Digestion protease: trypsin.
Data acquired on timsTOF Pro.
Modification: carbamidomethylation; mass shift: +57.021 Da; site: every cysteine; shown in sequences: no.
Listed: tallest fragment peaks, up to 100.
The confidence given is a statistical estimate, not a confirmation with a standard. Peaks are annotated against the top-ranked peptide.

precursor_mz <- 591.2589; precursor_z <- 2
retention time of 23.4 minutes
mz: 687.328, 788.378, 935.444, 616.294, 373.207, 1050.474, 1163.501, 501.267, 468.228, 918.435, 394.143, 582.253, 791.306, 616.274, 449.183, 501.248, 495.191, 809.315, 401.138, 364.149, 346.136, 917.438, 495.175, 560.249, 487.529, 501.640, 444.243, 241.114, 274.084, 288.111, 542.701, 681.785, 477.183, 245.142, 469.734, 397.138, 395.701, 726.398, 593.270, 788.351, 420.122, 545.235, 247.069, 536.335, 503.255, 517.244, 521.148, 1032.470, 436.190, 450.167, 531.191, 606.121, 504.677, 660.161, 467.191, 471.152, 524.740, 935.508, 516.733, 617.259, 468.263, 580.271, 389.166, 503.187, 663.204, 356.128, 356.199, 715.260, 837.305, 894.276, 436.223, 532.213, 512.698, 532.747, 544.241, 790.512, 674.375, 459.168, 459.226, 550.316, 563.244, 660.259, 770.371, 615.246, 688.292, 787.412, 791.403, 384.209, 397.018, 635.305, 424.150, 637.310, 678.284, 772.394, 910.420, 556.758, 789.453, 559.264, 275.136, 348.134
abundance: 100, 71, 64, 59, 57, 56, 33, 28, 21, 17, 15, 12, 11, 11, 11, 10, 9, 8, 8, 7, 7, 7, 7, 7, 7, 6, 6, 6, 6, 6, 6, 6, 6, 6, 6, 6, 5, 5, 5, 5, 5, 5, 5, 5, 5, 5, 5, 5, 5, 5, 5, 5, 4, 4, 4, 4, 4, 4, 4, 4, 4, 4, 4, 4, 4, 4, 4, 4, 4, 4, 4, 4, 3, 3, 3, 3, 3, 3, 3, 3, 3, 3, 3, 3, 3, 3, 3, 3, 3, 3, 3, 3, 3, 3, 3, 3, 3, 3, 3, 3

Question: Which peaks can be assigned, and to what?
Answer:
m/z 373.207: y3 +PEK
m/z 444.243: y4 +A
m/z 501.267: y5 +G
m/z 616.294: y6 +D
m/z 687.328: y7 +A
m/z 788.378: y8 +T
m/z 935.444: y9 +F
m/z 468.228: y9++
m/z 1050.474: y10 +D
m/z 394.143: b3 +MDF
m/z 495.191: b4 +T
m/z 809.315: b8
m/z 770.371: y8-H2O
m/z 917.438: y9-H2O
m/z 459.226: y9-H2O++
m/z 1032.470: y10-H2O
m/z 516.733: y10-H2O++
m/z 477.183: b4-H2O
m/z 791.306: b8-H2O
m/z 582.253: precursor-H2O++
m/z 364.149: internal DFT

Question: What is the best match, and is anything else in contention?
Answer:
* MDFTADGAPEK, 99%

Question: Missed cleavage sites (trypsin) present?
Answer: No.

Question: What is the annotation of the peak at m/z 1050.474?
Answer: The identity of the m/z 1050.474 peak is y10: the last 10 residues (DFTADGAPEK), charge 1+.

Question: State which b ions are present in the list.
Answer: b3, b4 and b8.